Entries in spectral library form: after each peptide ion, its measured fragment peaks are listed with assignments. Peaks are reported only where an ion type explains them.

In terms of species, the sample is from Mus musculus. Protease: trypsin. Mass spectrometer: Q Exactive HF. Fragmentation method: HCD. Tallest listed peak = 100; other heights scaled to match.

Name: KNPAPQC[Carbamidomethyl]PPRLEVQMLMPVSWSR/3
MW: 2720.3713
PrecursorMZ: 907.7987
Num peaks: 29
212.103 17 internal NP
225.133 6 b2-H2O+
226.118 32 b2-NH3+
243.145 17 b2+
283.140 10 internal NPA
386.148 7 internal PQC[Carbamidomethyl]
394.208 17 b4-NH3+
411.234 22 b4+
731.381 38 y6+
796.386 4 b7+
827.084 4 y21+++
827.413 9 y21+++ isotope
862.424 14 y7+
865.432 4 b15-NH3++
902.120 4 prec-NH3+++
914.974 4 y15++
963.512 15 y16++
964.011 22 y16++ isotope
975.514 10 y8+
1043.515 13 y17++
1106.546 7 y9+
1147.572 7 y19-NH3++
1156.085 91 y19++
1191.589 8 y20++
1231.609 4 y21-NH3++
1234.601 5 y10+
1240.115 100 y21++
1297.130 11 y22++
1333.666 5 y11+
Confidence: 0.99

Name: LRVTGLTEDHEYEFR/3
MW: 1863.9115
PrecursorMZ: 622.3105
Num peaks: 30
136.076 19 immonium Y
175.118 23 y1+
225.098 8 internal DH-CO
253.092 9 internal DH
253.166 18 b2-NH3+
267.108 7 internal HE
270.191 8 b2+
305.159 7 y2-NH3+
322.187 80 y2+
440.701 44 y6++
451.229 13 y3+
498.210 17 y7++
527.329 14 b5+
561.798 26 b10++
612.420 16 a6+
614.292 68 y4+
616.307 40 prec-H2O+++
626.319 33 b11++
640.415 27 b6+
707.853 8 b12++
723.449 9 b7-H2O+
741.455 14 b7+
743.335 77 y5+
772.371 26 b13++
842.508 8 a8+
870.500 27 b8+
880.390 33 y6+
985.530 100 b9+
995.417 22 y7+
1124.466 11 y8+
Confidence: 0.99

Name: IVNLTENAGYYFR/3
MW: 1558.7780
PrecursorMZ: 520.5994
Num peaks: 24
120.081 35 immonium F
136.076 100 immonium Y
158.092 10 y1-NH3+
175.119 40 y1+
185.165 38 a2+
187.144 8 internal LT-CO
197.128 10 internal LT-H2O
200.139 18 internal NL-CO
213.159 22 b2+
214.119 7 internal VN
215.139 9 internal LT
226.083 12 internal EN-H2O
228.135 13 internal NL
244.092 8 internal EN
305.160 10 y2-NH3+
322.187 21 y2+
327.203 22 b3+
485.251 70 y3+
648.316 28 y4+
705.334 88 y5+
776.371 22 y6+
890.415 16 y7+
1019.457 9 y8+
1120.504 11 y9+
Confidence: 0.99

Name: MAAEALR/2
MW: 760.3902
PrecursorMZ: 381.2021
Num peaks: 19
84.045 3 immonium E-H2O
86.097 46 immonium L/I
102.055 3 immonium E
104.053 100 immonium M
115.087 4 internal AA-CO
143.081 4 internal AA
175.090 63 a2+
175.118 25 y1+
203.085 30 b2+
271.176 5 y2-NH3+
272.124 7 internal AAE
274.121 7 b3+
288.203 4 y2+
342.214 2 y3-NH3+
343.161 4 internal AAEA
359.241 20 y3+
488.283 14 y4+
559.320 43 y5+
630.357 43 y6+
Confidence: 0.99